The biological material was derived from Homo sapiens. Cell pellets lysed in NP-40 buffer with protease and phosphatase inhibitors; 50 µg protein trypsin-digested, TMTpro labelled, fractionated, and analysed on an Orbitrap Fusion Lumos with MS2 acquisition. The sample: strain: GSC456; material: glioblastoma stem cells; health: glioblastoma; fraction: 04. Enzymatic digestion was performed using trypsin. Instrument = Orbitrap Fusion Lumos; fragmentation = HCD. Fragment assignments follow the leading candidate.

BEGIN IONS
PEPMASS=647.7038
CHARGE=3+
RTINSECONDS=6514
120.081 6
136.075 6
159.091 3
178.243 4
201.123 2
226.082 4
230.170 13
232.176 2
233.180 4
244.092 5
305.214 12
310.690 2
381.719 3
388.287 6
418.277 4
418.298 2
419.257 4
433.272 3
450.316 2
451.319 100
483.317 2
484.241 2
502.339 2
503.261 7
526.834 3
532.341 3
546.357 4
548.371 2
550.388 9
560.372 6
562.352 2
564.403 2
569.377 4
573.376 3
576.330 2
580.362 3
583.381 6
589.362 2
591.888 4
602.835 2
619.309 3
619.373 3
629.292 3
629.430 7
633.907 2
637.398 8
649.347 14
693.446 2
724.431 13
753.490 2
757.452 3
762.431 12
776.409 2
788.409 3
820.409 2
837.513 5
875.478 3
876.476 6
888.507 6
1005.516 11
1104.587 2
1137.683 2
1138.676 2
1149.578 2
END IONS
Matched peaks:
159.091 → imm W
201.123 → internal LS
226.082 → internal NE-18
244.092 → internal NE
305.214 → tag ion
310.690 → y2-17^2+
419.257 → y4^2+
451.319 → y1
637.398 → y2
649.347 → b3
724.431 → y3
762.431 → b4
837.513 → y4
876.476 → b5
1005.516 → b6
1104.587 → b7
What it could be: {"[TMTpro]-TNEINEVLSWK[TMTpro]": "99%"}
Mods: a TMTpro tag on the N-terminus and a TMTpro tag on K11
Molecular formula: C75[13C]14H143N17[15N]4O26
Calculated mass: 1940.0864 Da
Error: +1.6 ppm
Explained intensity: 53%
Cleavages seen: 8 of 10
Measured neutral mass: 1940.090 Da